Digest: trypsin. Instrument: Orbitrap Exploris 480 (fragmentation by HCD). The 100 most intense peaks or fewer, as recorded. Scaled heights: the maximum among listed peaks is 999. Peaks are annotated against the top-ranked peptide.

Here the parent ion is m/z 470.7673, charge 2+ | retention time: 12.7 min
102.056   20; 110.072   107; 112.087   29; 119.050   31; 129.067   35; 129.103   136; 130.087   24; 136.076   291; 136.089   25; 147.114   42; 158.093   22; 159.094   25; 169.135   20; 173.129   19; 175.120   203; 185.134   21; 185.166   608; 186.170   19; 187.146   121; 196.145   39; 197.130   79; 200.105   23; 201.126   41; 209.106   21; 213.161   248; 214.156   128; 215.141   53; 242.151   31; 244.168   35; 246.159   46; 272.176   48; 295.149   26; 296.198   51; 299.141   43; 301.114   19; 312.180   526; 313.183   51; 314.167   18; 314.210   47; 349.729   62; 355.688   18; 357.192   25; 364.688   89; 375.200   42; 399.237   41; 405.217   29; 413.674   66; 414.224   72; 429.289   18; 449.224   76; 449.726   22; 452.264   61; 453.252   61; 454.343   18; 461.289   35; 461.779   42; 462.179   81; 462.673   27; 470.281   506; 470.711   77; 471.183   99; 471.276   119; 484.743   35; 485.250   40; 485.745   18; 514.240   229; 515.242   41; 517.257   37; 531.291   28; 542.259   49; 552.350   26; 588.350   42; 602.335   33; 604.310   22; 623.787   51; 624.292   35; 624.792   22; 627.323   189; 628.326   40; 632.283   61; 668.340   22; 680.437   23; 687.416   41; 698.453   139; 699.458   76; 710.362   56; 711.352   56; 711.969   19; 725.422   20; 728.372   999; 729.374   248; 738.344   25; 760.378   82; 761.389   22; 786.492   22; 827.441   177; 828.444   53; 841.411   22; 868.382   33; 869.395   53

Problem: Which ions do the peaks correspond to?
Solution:
175.120	y1
312.180	y2
514.240	y4
627.323	y5
314.167	y5++
728.372	y6
364.688	y6++
827.441	y7
414.224	y7++
213.161	b2
314.210	b3
158.093	y1-NH3
295.149	y2-NH3
710.362	y6-H2O
711.352	y6-NH3
355.688	y6-H2O++
405.217	y7-H2O++
296.198	b3-H2O
185.166	a2
173.129	int VT-CO
187.146	int TL-CO
197.130	int TL-H2O
201.126	int VT
215.141	int TL
110.072	H immonium
112.087	R-NH3 immonium
186.170	a2 isotope
313.183	y2 isotope
515.242	y4 isotope
628.326	y5 isotope
729.374	y6 isotope
828.444	y7 isotope

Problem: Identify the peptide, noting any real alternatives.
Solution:
1) IVTLSDHR, 99%

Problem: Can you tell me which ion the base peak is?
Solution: Identity of m/z 728.372: y6 - the last 6 residues (TLSDHR), charge 1+.

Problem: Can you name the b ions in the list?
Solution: b2 and b3.